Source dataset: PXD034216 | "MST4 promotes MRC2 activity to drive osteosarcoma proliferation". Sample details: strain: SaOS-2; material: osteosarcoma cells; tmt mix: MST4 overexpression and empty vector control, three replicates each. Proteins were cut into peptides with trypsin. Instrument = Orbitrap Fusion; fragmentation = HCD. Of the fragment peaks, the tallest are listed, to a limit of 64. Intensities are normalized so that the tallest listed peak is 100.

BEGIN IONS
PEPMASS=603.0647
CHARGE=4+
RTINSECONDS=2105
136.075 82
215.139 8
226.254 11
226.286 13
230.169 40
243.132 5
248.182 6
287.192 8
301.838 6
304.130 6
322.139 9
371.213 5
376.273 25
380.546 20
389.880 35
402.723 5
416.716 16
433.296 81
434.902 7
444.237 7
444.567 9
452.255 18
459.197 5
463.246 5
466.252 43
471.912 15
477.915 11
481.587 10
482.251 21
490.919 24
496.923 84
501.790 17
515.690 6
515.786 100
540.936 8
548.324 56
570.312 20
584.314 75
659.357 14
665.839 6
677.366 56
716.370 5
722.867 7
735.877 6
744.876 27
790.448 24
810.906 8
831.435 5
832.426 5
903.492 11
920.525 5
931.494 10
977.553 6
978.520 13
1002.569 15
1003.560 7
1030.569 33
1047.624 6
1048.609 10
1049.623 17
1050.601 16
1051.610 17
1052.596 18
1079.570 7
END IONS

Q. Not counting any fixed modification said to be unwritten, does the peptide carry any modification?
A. Yes, modified as follows: a TMT 6/10/11-plex tag on the N-terminus, carbamidomethylation on C5 and a TMT 6/10/11-plex tag on K17.

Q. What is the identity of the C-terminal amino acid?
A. Lysine [K].

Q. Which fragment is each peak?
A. b7++ 515.79, b11+++ 496.92, imm. Y 136.08, y2 433.30, b8++ 584.31, y4 677.37, y3 548.32, b6++ 466.25, intact tag 230.17, b8+++ 389.88, b7 1030.57, b11++ 744.88, y1 376.27, y5 790.45, b5++ 416.72, a7 1002.57, y4-H2O 659.36, y7 978.52, b10+++ 477.92, b6 931.49, int(YTG) 322.14, b9+++ 13C 444.57, int(LE-CO) 215.14, y8 1079.57, b9+++ 444.24, int(YTG-H2O) 304.13, b11-H2O++ 735.88, b9++ 665.84, b5 832.43, int(LE) 243.13, int(HYTG) 459.20, b10++ 716.37

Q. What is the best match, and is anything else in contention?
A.
1) [TMT6plex]-RGQTC[Carbamidomethyl]VVHYTGMLEDGK[TMT6plex] - near certain, 99%

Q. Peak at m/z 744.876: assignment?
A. What appears at m/z 744.876 is b11++, namely the first 11 residues (RGQTCVVHYTG), charge 2+.

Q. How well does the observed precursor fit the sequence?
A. From the calculated m/z, 603.0659, an error of -2.0 ppm follows.

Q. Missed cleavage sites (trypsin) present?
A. 1 skipped, after R1.